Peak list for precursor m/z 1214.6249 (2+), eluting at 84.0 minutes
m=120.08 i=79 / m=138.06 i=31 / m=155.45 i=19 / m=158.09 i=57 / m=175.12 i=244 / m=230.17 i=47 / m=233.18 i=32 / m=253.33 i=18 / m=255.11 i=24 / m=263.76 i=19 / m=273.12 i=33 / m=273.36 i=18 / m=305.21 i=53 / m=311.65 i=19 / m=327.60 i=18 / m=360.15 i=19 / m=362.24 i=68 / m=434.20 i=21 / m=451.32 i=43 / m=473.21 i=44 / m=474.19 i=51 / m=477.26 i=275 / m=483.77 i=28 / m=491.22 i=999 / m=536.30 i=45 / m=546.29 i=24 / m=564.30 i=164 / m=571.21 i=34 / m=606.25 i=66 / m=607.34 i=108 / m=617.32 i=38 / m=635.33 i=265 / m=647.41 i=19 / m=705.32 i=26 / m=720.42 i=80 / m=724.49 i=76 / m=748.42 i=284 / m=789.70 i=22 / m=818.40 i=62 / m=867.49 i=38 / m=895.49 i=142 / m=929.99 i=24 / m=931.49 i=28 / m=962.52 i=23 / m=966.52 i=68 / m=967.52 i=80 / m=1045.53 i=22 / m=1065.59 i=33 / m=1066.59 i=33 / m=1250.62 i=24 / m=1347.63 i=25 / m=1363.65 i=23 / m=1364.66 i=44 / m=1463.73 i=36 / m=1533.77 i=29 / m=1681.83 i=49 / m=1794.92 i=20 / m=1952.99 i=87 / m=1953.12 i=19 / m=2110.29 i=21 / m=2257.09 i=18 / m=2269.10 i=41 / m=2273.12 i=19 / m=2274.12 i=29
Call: [TMTpro]-GDSALFAVNGFNILVDGGSDR
ID confidence: secure
Close rivals: none in contention
PTMs: a TMTpro tag on the N-terminus; Chemical formula: C100[13C]7H167N27[15N]2O35; Explained intensity: 79%; Bond coverage: 16 of 20; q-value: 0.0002; Stretches of unproven order: N9-F11, G18-D20
Peaks accounted for:
491.22 y5
748.42 b5
477.26 b2
635.33 b4
175.12 y1
564.30 b3
895.49 b6
607.34 a4
720.42 a5
967.52 b7 iso1
120.08 Imm-F
362.24 b1
966.52 b7
606.25 y6
818.40 y8
158.09 y1-NH3
305.21 tag ion
474.19 y5-NH3
536.30 a3
473.21 y5-H2O
617.32 b4-H2O
867.49 a6
1066.59 b8 iso1
1065.59 b8
273.12 y2-NH3
1533.77 y15
931.49 y9
705.32 y7
546.29 b3-H2O
1363.65 y13
1045.53 y10
434.20 y4
360.15 y3-NH3

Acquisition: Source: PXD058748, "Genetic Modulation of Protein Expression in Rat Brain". The specimen is from Rattus norvegicus. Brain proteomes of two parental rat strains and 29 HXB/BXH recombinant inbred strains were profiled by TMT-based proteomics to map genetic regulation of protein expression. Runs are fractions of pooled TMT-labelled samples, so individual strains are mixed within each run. Conditions of this sample: material: whole brain. The digesting enzyme was trypsin. Instrument used: Orbitrap Fusion. Fragmentation used: HCD.